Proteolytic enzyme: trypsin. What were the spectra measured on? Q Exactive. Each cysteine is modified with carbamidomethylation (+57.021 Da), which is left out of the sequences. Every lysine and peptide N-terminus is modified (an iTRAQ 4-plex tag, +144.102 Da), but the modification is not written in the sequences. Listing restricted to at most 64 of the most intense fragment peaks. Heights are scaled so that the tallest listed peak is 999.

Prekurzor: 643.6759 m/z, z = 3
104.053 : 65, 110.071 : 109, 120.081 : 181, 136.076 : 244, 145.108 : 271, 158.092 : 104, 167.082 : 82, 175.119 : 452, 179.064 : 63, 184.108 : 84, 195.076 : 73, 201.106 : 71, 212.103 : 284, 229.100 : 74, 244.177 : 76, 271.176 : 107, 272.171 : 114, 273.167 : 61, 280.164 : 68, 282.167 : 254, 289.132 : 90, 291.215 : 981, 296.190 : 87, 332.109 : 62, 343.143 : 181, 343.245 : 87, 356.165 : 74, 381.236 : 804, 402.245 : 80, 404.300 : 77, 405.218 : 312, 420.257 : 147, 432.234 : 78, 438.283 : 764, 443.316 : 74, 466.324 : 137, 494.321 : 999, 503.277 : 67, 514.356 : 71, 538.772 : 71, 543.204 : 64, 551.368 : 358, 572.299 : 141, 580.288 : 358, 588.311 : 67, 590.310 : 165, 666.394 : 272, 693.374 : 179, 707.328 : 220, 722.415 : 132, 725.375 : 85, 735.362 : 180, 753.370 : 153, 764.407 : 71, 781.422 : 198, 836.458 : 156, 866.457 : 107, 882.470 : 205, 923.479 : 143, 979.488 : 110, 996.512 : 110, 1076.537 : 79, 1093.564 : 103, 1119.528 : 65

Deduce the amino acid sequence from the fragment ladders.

Precursor at m/z 643.6759 and 3+, hence neutral mass 1928.006 Da.

y series (read from the C-terminus; start 19.018, water plus a proton):
y1 291.215: +272.197 = K(+144.10)
y2 438.283: +147.068 = F
y3 551.368: +113.085 = L/I
y4 666.394: +115.026 = D
y5 781.422: +115.028 = D
y6 882.470: +101.048 = T
y7 996.512: +114.042 = N
y8 1093.564: +97.052 = P
Mass difference, last y ion to MH+: 835.45 = residues not identified by this step

Reading the b ions from the N-terminus, with a proton (1.007) as the start:
b1 282.167: +281.160 = H with the terminal +144.10
b2 381.236: +99.069 = V
b3 494.321: +113.085 = L/I
b5 722.415: +228.094 = possibly D + L/I, or E + V, or M + P, or N + N
b6 836.458: +114.043 = N

So far the sequence reads HVL(228.094 Da)NPNTDDLFK, with masses in place of the unread parts. I and L are not distinguished.

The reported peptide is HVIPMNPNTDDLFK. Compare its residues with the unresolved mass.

228.094 = PM (calculated 228.093)
Peptide mass: 1928.007 Da (calculated).

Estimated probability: 99%
Peak assignments:
- 104.053: Imm-M
- 110.071: Imm-H
- 120.081: Imm-F
- 145.108: tag ion
- 184.108: int NP-CO
- 201.106: int PM-CO
- 212.103: int NP
- 229.100: int PM
- 282.167: b1
- 291.215: y1
- 296.190: b4 2+
- 332.109: int TDD
- 343.143: int PMN
- 381.236: b2
- 438.283: y2
- 466.324: a3
- 494.321: b3
- 538.772: y8-NH3 2+
- 543.204: int PNTDD
- 551.368: y3
- 666.394: y4
- 722.415: b5
- 781.422: y5
- 836.458: b6
- 882.470: y6
- 979.488: y7-NH3
- 996.512: y7
- 1076.537: y8-NH3
- 1093.564: y8